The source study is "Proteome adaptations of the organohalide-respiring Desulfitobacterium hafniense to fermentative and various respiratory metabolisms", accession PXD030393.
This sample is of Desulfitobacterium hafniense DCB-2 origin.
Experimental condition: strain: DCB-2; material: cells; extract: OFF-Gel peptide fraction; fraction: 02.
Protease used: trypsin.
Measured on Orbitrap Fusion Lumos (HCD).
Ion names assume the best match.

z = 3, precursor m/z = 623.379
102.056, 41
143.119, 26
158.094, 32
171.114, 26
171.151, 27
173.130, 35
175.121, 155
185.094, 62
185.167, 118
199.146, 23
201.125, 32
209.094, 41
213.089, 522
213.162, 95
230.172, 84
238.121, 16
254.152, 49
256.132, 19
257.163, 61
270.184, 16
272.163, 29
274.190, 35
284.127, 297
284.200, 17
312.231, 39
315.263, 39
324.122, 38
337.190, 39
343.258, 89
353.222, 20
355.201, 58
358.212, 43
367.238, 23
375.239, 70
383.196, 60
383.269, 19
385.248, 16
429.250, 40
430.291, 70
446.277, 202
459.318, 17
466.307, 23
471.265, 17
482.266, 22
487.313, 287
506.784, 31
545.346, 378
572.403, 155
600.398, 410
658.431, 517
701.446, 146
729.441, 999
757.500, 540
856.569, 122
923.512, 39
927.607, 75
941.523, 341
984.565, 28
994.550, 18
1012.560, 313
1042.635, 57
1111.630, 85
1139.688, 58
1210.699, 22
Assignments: 175.121 (y1); 274.190 (y2); 375.239 (y3); 446.277 (y4); 545.346 (y5); 658.431 (y6); 757.500 (y7); 856.569 (y8); 927.607 (y9); 1042.635 (y10); 1139.688 (y11); 343.258 (b1); 430.291 (b2); 487.313 (b3); 600.398 (b4); 729.441 (b5); 941.523 (b7); 1012.560 (b8); 1111.630 (b9); 1210.699 (b10); 158.094 (y1-17); 257.163 (y2-17); 358.212 (y3-17); 429.250 (y4-17); 923.512 (b7-18); 994.550 (b8-18); 315.263 (a1); 459.318 (a3); 572.403 (a4); 701.446 (a5); 984.565 (a8); 143.119 (GL-28 internal); 171.114 (GL internal); 171.151 (VV-28 internal); 173.130 (TV-28 internal); 185.094 (PD-28 internal); 185.167 (VI-28 internal); 199.146 (VV internal); 201.125 (TV internal); 213.089 (PD internal); 213.162 (VI internal); 254.152 (VAT-18 internal); 270.184 (AVV internal); 272.163 (VAT internal); 284.127 (PDA internal); 284.200 (IVA internal); 312.231 (VVI internal); 383.196 (PDAV internal); 383.269 (AVVI internal); 385.248 (IVAT internal); 482.266 (PDAVV internal); 102.056 (immonium E); 230.172 (whole tag)
First choice: (+229.16)-LSGLEPDAVVIVATVR, 0.99
Modifications: a TMT 6/10/11-plex tag on the N-terminus | Calculated mass: 1867.0982 Da | Bond coverage: 15 of 15 | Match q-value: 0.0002 | Protein: Formate--tetrahydrofolate ligase 2 (fhs2, Q24ZZ8) | Location: 319-334 | Observed mass: 1867.115 Da